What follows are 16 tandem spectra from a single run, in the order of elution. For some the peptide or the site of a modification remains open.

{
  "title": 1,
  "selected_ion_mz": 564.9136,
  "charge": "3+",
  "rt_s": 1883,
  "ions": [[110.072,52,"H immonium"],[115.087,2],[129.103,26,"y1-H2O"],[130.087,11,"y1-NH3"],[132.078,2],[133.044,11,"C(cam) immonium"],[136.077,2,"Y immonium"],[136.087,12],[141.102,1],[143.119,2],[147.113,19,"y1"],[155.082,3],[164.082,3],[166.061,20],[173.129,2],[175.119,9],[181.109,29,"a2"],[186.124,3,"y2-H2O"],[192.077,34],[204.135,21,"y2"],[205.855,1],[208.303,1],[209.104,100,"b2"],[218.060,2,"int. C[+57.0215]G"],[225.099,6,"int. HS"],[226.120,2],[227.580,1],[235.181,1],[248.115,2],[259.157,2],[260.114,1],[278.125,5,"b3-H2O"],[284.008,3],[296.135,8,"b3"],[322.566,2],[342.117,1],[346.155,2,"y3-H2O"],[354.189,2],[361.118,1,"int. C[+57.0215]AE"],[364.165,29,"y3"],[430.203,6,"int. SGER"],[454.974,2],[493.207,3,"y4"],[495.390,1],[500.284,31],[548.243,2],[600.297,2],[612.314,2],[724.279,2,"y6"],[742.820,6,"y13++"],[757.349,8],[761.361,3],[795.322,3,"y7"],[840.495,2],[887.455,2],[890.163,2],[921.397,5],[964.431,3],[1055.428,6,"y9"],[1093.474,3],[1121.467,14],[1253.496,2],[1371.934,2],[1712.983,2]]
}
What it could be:
#1 AHSGERPYAC[+57.0215]AEC[+57.0215]GK (prob. 99%)
Modifications: carbamidomethylation on C10 and carbamidomethylation on C13
Backbone bonds with an ion: 9 of 14
From protein: Zinc finger protein 696 (ZNF696, Q9H7X3)

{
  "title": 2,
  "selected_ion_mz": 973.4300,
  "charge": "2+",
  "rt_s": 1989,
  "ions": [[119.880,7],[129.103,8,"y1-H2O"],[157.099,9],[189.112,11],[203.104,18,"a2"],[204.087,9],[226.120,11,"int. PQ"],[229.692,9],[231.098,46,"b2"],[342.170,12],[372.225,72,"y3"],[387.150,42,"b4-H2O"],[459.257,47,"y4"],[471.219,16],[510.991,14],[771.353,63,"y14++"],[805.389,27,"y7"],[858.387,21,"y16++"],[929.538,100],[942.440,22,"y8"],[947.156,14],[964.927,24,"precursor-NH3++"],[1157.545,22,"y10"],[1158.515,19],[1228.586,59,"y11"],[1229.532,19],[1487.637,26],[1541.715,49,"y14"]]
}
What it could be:
#1 TESSPSEASQHSMQSPQK (prob. 90%)
Modifications: none
Backbone bonds with an ion: 8 of 17
From protein: Sex comb on midleg-like protein 2 (SCML2, Q9UQR0)

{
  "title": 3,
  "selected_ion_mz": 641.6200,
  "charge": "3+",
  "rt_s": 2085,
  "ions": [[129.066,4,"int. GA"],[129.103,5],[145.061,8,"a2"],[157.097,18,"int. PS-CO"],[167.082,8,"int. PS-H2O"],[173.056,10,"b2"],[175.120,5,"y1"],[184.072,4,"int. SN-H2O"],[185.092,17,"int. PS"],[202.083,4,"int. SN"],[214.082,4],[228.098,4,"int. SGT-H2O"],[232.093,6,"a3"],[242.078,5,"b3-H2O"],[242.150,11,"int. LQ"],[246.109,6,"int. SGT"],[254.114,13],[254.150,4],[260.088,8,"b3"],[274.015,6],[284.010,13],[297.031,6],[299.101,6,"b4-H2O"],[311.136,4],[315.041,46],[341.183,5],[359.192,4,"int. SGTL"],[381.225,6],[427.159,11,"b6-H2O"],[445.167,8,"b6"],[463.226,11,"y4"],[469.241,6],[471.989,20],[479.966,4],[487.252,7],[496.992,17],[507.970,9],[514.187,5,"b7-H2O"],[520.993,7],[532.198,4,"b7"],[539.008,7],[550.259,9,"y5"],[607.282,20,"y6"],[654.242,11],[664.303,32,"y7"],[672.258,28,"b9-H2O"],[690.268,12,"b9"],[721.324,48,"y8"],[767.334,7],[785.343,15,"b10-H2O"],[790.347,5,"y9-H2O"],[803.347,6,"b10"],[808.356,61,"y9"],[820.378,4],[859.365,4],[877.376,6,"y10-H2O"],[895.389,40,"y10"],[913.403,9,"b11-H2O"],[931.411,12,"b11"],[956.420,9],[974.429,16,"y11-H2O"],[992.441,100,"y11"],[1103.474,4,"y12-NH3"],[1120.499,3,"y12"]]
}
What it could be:
#1 DGSGGASGTLQPSSGGGSSNSR (prob. 99%)
Modifications: none
Backbone bonds with an ion: 15 of 21
From protein: Cyclin-dependent kinase 12 (CDK12, Q9NYV4)

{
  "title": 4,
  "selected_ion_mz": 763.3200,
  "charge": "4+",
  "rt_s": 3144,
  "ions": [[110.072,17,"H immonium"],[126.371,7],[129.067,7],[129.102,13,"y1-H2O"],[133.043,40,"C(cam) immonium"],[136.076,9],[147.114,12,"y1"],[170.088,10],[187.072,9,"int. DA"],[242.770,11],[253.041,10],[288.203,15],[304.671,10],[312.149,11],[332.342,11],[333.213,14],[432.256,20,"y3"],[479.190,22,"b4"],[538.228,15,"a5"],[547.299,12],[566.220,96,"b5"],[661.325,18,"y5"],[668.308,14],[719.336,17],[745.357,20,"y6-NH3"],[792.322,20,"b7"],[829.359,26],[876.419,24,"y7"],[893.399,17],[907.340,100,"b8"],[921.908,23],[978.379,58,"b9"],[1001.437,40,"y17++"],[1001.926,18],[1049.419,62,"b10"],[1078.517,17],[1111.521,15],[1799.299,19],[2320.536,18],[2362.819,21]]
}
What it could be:
#1 [-17.0265]-QTEHSPEDAAC[+57.0215]GPGHIC[+57.0215]SEQNTNDREK (prob. 90%)
Modifications: cyclisation to pyroglutamate on the N-terminus, carbamidomethylation on C11 and carbamidomethylation on C17
Backbone bonds with an ion: 10 of 26
From protein: E3 ubiquitin-protein ligase Praja-2 (PJA2, O43164)

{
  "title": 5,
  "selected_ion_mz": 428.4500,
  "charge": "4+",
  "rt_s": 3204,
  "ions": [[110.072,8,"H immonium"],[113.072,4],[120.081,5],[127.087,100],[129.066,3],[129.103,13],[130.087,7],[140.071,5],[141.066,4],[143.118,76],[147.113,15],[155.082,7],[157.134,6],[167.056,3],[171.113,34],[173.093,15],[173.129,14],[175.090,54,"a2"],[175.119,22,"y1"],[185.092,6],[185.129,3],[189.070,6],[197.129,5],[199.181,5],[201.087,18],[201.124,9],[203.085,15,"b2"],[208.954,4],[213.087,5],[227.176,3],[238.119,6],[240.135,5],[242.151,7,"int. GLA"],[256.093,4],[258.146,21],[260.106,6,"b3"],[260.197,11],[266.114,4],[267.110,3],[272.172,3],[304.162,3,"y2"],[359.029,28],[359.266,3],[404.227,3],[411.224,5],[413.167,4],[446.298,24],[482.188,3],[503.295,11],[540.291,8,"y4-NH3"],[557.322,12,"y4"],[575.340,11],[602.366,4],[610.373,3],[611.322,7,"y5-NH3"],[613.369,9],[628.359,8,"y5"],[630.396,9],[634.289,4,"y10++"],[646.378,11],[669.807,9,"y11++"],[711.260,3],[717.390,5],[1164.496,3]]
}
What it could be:
#1 AMGLAEEDEHAPRER (prob. 90%)
Modifications: none
Backbone bonds with an ion: 8 of 14
From protein: DNA-binding protein RFX5 (RFX5, P48382)

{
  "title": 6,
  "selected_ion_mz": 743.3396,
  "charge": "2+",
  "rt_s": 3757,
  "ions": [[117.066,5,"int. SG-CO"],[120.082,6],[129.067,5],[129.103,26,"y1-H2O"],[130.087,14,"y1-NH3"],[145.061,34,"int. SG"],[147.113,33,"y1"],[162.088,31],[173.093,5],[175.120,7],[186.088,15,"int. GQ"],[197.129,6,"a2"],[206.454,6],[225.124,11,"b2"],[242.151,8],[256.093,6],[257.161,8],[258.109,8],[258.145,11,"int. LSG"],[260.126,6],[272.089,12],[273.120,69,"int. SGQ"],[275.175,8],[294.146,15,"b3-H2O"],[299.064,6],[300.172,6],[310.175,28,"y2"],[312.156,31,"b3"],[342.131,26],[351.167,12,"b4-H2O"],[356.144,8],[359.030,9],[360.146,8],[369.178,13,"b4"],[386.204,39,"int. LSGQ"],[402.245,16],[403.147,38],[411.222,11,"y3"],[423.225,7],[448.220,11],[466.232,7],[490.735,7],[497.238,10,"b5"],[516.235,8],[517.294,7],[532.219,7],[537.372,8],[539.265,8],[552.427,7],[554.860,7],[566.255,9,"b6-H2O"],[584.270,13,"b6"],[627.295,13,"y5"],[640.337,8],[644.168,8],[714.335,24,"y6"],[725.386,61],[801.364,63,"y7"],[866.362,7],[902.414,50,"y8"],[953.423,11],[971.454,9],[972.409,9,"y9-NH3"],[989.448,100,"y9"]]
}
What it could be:
#1 [-17.0265]-QLSGQSTSSDTTYK (prob. 99%)
Modifications: cyclisation to pyroglutamate on the N-terminus
Backbone bonds with an ion: 11 of 13
From protein: Transcription factor 20 (TCF20, Q9UGU0)

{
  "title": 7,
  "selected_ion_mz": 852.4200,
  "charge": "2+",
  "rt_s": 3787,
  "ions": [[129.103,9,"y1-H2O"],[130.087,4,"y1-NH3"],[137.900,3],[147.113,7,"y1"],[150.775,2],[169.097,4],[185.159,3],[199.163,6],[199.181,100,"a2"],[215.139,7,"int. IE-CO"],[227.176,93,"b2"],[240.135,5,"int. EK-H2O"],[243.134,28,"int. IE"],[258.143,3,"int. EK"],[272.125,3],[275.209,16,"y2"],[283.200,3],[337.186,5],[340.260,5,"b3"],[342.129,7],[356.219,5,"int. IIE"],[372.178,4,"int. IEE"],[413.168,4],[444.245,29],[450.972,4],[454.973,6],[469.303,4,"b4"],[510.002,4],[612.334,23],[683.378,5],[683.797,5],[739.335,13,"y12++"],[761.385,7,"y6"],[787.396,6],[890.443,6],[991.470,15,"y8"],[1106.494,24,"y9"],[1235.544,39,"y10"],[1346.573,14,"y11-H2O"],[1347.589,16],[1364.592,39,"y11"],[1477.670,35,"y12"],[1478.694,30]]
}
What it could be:
#1 LIIEEDTENENEKK (prob. 99%)
Modifications: none
Backbone bonds with an ion: 8 of 13
From protein: Nucleosome-remodeling factor subunit BPTF (BPTF, Q12830)

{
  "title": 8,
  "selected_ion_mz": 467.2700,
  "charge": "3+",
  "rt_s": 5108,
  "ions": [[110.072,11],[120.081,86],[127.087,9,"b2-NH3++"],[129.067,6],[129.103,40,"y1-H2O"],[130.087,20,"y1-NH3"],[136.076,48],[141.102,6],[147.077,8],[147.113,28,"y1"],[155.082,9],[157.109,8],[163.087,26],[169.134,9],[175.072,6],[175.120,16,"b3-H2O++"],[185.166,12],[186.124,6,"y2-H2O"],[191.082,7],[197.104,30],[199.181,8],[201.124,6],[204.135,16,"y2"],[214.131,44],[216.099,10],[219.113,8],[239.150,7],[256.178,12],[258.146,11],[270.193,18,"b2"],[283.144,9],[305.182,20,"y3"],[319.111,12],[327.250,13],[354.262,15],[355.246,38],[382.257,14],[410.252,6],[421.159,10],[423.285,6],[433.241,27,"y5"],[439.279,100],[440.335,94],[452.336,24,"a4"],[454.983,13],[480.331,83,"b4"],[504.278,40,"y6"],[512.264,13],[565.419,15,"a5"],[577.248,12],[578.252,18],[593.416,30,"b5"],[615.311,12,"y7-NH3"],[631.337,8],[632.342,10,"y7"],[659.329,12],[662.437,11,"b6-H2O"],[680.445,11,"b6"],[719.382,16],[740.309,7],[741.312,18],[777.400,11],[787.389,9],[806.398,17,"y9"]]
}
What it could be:
#1 RLPILSSQAGATGK via the M+1 peak (prob. 75%)
#2 RLPILSSQ[+0.9840]AGATGK (prob. 15%)
From protein: Calcineurin-binding protein cabin-1 (CABIN1, Q9Y6J0)

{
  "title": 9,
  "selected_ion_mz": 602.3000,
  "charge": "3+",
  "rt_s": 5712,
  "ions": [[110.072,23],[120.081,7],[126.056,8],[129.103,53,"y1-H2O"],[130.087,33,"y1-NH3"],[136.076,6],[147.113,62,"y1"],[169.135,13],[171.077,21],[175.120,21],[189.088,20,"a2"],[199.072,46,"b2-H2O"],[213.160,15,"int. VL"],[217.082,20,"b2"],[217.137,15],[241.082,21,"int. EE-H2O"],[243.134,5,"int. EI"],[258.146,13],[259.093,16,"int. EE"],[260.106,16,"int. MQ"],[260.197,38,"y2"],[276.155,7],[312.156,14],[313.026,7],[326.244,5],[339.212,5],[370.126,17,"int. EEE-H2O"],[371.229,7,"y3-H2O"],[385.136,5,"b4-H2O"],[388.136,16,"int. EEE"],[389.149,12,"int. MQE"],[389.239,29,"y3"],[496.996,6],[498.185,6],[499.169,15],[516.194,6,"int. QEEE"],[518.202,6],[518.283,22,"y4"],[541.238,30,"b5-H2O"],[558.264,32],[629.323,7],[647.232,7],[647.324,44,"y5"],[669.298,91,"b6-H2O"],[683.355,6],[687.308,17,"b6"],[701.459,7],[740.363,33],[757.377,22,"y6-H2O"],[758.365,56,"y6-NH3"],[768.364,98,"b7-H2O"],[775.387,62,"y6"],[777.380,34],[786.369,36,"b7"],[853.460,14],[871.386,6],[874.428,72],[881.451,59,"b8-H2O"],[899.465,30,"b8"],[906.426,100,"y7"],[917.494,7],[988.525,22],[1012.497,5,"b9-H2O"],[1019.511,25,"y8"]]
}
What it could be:
#1 ESADRQVLMQEEEIK (prob. 99%)
Modifications: none
Backbone bonds with an ion: 10 of 14
From protein: Pericentrin (PCNT, O95613)

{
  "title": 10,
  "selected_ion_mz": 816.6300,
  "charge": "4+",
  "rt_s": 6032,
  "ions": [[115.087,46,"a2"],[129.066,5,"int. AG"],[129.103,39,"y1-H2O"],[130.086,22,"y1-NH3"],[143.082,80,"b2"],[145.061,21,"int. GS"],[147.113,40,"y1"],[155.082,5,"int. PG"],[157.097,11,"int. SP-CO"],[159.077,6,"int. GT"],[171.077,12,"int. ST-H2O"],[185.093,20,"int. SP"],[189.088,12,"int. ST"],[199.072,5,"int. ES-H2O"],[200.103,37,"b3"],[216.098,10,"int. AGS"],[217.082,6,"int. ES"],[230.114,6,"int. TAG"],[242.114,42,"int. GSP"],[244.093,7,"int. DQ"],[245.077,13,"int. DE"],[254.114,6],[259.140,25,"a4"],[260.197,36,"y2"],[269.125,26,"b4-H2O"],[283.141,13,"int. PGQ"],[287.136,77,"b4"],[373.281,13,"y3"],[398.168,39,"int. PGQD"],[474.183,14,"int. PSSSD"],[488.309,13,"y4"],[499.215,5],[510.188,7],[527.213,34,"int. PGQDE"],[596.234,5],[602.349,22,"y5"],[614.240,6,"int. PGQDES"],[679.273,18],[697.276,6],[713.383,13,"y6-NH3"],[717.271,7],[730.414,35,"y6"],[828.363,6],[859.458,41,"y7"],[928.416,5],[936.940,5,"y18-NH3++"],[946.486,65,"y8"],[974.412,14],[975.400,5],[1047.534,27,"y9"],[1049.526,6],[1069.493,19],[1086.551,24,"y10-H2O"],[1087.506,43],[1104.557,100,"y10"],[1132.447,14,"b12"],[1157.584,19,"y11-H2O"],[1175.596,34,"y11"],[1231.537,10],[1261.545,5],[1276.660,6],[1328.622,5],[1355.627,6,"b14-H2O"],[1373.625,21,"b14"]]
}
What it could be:
#1 AAGSPSSSDQDEKLPGQDESTAGTSEQNDILK via the M+1 peak (prob. 90%)
Modifications: none
Backbone bonds with an ion: 16 of 31
From protein: Protein PRRC2C (PRRC2C, Q9Y520)

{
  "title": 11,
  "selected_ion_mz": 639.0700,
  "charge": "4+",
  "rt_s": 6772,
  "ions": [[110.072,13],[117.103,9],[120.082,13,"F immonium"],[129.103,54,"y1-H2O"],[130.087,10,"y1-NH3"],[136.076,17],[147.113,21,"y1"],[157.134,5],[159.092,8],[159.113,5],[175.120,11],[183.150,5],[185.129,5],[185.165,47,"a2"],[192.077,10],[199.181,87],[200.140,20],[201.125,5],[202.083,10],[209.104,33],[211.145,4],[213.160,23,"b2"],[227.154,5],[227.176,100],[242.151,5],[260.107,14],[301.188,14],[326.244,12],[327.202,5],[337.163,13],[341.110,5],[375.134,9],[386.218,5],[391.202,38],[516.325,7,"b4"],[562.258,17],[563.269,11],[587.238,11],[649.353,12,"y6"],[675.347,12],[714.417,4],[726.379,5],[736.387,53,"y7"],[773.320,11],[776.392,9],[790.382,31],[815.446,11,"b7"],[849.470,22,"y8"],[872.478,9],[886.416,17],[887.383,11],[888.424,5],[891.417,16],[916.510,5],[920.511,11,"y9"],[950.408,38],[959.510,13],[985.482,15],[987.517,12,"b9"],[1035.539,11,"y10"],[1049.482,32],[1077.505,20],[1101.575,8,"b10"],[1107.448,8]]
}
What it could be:
#1 VLFRPSDTANSSNQDALSSNTSLK via the M+1 peak (prob. 40%)
#2 VLFRPSDTANSSN[+0.9840]QDALSSNTSLK (prob. 30%)
#3 VLFRPSDTANSSNQ[+0.9840]DALSSNTSLK (prob. 15%)
From protein: ER membrane protein complex subunit 5 (MMGT1, Q8N4V1)

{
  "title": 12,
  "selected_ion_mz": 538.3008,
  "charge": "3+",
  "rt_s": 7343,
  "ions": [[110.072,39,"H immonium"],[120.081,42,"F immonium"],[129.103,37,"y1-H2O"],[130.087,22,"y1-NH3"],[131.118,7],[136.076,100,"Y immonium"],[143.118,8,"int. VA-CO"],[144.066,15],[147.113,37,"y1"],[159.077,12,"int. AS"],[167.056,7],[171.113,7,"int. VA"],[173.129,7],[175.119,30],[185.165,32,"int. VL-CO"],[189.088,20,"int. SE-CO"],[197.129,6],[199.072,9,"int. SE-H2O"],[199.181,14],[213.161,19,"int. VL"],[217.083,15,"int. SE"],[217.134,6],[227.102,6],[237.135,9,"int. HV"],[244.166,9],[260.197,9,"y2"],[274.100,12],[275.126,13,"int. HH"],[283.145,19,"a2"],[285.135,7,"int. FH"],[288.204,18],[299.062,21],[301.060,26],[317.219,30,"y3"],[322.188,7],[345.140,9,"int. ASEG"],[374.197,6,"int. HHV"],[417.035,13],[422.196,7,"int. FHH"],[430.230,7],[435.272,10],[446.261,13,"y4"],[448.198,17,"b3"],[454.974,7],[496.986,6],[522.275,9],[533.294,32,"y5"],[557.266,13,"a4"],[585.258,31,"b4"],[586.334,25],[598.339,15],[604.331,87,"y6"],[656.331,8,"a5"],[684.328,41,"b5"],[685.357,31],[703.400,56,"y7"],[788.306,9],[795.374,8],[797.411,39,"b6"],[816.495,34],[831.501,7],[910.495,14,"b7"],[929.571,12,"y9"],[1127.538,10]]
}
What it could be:
#1 YFHHVLLVASEGIK (prob. 99%)
Modifications: none
Backbone bonds with an ion: 11 of 13
From protein: Tetratricopeptide repeat protein 21B (TTC21B, Q7Z4L5)

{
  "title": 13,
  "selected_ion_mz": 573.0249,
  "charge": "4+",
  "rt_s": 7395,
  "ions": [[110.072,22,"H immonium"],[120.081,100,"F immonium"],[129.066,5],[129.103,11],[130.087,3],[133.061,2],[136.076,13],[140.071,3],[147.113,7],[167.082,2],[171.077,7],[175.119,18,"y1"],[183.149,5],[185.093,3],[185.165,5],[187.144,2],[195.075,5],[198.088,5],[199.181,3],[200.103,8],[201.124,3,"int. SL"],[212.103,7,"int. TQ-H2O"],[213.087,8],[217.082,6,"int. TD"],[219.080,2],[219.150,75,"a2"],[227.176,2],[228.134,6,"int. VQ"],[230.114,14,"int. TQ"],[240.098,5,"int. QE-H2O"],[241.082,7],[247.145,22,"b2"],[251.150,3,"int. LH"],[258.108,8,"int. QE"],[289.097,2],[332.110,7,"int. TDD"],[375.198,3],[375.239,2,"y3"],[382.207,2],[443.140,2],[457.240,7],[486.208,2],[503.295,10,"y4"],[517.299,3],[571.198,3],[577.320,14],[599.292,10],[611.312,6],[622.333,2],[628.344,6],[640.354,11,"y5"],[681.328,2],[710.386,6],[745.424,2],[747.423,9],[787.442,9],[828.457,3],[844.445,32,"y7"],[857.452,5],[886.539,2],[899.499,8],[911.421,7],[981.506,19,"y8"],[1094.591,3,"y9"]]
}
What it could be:
#1 FVQETDDMTQLHGFHQSLR (prob. 99%)
Modifications: none
Backbone bonds with an ion: 8 of 18
From protein: Centrosomal protein of 128 kDa (CEP128, Q6ZU80)

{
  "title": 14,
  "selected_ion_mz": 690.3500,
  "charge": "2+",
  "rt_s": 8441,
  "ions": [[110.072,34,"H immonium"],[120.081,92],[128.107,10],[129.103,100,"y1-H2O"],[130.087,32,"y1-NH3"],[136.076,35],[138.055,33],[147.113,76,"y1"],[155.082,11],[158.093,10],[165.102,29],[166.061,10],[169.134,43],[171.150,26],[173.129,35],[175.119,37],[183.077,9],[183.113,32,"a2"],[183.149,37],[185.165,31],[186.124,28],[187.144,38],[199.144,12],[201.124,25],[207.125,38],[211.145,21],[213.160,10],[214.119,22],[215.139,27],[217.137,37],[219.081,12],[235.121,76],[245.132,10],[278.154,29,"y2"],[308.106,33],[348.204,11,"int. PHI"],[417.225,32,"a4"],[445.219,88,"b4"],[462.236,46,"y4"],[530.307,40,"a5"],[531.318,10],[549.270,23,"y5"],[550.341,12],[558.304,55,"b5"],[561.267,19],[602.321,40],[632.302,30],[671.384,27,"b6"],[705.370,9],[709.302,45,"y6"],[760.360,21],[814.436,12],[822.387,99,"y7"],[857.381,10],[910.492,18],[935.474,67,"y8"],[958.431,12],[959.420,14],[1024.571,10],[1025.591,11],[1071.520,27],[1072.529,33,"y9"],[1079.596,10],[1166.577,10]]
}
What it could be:
#1 [-17.0265]-QVPHILC[+57.0215]SPSMK (prob. 90%)
Modifications: cyclisation to pyroglutamate on the N-terminus and carbamidomethylation on C7
Backbone bonds with an ion: 8 of 11
From protein: BLOC-2 complex member HPS3 (HPS3, Q969F9)

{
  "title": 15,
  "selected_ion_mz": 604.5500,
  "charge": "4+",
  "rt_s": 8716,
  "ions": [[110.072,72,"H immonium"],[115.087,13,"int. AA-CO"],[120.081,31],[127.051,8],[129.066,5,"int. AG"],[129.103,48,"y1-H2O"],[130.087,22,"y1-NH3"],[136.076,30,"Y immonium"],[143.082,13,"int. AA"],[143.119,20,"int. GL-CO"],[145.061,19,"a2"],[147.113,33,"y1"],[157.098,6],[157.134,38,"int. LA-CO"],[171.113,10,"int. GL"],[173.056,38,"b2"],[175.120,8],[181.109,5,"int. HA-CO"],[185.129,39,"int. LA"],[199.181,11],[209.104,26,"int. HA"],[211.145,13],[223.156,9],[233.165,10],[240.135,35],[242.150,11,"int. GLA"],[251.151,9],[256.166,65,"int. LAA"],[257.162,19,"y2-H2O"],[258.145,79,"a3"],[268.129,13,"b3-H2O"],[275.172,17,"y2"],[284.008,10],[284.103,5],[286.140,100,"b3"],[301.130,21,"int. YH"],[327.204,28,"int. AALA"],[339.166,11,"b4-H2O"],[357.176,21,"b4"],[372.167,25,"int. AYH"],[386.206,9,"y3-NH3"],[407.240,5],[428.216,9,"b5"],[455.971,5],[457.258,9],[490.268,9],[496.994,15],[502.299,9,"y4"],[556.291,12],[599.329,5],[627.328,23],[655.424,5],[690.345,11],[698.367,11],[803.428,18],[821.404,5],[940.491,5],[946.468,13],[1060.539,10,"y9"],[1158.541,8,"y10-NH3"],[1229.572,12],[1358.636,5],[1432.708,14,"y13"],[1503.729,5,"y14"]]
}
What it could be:
#1 DGLAALAYHAGLSDSARDEVQQK (prob. 90%)
Modifications: none
Backbone bonds with an ion: 10 of 22
From protein: RecQ-like DNA helicase BLM (BLM, P54132)

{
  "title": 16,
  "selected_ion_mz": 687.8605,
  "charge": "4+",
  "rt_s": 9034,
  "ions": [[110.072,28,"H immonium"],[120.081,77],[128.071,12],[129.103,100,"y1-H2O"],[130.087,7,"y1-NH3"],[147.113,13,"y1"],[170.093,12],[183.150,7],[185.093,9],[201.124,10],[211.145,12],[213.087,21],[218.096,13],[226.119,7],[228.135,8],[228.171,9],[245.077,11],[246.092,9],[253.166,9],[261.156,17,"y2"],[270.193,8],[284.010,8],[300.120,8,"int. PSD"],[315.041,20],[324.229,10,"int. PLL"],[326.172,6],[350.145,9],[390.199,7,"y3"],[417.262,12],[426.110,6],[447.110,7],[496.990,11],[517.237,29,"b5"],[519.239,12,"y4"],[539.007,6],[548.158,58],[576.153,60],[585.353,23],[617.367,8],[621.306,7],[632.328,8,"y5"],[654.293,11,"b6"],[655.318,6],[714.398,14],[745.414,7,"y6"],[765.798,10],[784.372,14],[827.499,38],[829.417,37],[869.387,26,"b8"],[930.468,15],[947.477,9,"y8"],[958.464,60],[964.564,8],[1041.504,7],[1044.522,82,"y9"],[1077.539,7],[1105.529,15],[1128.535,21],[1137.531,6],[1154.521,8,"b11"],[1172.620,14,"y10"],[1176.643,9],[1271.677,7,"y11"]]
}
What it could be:
#1 RTGSDHTNPTSPLLVKPSDLLEENK (prob. 99%)
Modifications: none
Backbone bonds with an ion: 14 of 24
From protein: RalBP1-associated Eps domain-containing protein 1 (REPS1, Q96D71)

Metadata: Taxon: Homo sapiens. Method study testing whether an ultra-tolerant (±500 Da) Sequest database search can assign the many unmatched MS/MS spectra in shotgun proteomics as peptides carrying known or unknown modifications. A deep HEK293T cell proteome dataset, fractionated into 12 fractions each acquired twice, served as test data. Conditions of this sample: strain: HEK293T; material: cells; method: Q Exactive, data-dependent MS/MS. Digestion protease: trypsin. The method of fragmentation was HCD.